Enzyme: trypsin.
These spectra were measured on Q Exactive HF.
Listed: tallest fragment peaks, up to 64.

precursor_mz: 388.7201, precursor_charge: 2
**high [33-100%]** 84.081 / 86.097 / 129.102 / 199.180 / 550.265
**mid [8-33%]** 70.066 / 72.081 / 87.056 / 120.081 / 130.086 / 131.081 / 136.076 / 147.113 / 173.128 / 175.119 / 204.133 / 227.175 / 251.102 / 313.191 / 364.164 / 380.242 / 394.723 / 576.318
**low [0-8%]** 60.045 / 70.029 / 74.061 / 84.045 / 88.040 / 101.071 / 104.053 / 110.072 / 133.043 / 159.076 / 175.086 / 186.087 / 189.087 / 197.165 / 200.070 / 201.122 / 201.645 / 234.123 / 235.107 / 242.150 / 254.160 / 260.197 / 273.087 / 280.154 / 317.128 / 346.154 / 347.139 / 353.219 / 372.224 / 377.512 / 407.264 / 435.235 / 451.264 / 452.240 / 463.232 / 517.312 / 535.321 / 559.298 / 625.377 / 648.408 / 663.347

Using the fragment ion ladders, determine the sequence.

From precursor m/z 388.7201 and charge 2+, the neutral mass comes to 775.426 Da.

y ladder, read from the C-terminal end, beginning with water plus a proton (19.018):
y1 147.113: +128.095 = K
y2 204.133: +57.020 = G
y3 364.164: +160.031 = C(+57.02)
y4 463.232: +99.068 = V
y5 550.265: +87.033 = S
y6 663.347: +113.082 = L/I
Subtract the last y ion from the whole peptide (MH+): 113.09 = L/I

This spectrum was matched to LISVC[+57.0215]GK, which has a computed mass of 775.426 Da. The ladders do not distinguish L from I.

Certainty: 0.99
What each peak is: 60.045 immonium S | 72.081 immonium V | 84.081 immonium K-NH3 | 86.097 immonium L/I | 129.102 y1-H2O | 130.086 y1-NH3 | 133.043 immonium C(cam) | 147.113 y1 | 173.128 int. IS-CO | 199.180 a2 | 201.122 int. IS | 204.133 y2 | 227.175 b2 | 317.128 int. VC[+57.0215]G | 346.154 y3-H2O | 347.139 y3-NH3 | 364.164 y3 | 463.232 y4 | 550.265 y5 | 663.347 y6